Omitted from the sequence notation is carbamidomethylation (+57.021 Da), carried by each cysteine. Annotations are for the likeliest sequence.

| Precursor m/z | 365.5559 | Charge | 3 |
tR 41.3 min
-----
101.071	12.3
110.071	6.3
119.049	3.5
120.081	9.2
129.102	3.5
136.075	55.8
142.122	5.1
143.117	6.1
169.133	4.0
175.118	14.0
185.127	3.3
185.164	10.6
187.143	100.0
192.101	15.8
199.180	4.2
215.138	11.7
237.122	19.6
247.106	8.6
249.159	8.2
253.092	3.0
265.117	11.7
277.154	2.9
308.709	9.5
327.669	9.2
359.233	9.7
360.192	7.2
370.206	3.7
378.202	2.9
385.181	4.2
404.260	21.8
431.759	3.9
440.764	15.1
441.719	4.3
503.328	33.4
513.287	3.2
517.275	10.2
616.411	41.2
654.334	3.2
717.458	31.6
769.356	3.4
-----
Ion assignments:
  175.118 y1 +R
  404.260 y3 +TK
  503.328 y4 +V
  616.411 y5 +L
  308.709 y5²⁺
  717.458 y6 +T
  359.233 y6²⁺
  440.764 y7²⁺ +Y
  215.138 b2 +TL
  378.202 b3 +Y
  431.759 y7-H2O²⁺
  360.192 b3-H2O
  187.143 a2
  237.122 YT-CO internal
  247.106 YT-H2O internal
  249.159 LY-CO internal
  265.117 YT internal
  277.154 LY internal
  136.075 imm Y
Putative peptide: TLYTLVTKR, almost certain
Modified residues: none
Chemical formula: C50H87N13O14
Monoisotopic mass: 1093.6495 Da
Mass error: -3.4 ppm
Matched intensity: 76%
Bonds covered: 6 of 8
Source protein: Nucleolar pre-ribosomal-associated protein 1 (URB1, O60287)
Taxon: Homo sapiens
Precursor neutral mass: 1093.646 Da
Residues the ladder does not order: T1-L2, T7-K8

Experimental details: The specimen is from Homo sapiens. Sample conditions: extract: whole proteome; method: triplex SILAC (light/medium/heavy), basic reversed-phase fractionation, Q Exactive; silac mix: light lenalidomide 1 uM, medium lenalidomide 10 uM, heavy DMSO; fraction: 15. Protease for the digest: trypsin. Fragmentation by HCD.